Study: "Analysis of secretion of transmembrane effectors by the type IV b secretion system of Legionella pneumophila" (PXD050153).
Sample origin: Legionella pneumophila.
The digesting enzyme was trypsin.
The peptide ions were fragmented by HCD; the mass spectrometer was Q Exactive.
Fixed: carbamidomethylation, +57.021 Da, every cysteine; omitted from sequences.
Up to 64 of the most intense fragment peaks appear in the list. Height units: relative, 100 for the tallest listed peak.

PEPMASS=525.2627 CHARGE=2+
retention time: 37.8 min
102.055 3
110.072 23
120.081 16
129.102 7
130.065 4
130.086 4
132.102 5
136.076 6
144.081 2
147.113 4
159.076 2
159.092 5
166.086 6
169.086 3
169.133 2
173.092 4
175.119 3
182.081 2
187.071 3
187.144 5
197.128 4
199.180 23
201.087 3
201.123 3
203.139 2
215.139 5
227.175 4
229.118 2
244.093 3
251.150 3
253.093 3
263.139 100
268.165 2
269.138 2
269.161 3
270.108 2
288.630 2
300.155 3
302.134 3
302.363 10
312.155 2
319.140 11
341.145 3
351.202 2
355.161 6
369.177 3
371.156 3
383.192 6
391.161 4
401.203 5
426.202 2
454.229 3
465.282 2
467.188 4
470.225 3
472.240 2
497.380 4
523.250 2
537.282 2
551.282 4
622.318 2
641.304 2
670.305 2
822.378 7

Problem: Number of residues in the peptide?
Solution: Number of residues: 10.

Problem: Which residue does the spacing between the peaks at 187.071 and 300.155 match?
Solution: A residue mass of 113.084, that of leucine or isoleucine (L/I), matches the observed gap of 113.084.

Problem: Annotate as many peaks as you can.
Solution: 166.086 y1 | 263.139 y2 | 187.071 b2 | 300.155 b3 | 401.203 b4 | 472.240 b5 | 383.192 b4-H2O | 454.229 b5-H2O | 670.305 b7-H2O | 159.076 a2 | 302.134 int. TAE | 102.055 E immonium | 120.081 F immonium

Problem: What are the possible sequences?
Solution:
#1 ADLTAESVPF 99%

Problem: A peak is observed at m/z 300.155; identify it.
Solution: That's b3 at m/z 300.155, in other words the first 3 residues (ADL), charge 1+.

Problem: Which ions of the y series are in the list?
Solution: y1 and y2.

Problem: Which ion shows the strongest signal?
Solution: The peak at m/z 263.139 comes from y2, that is, the last 2 residues (PF), charge 1+.

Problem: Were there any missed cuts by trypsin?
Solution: The peptide contains none.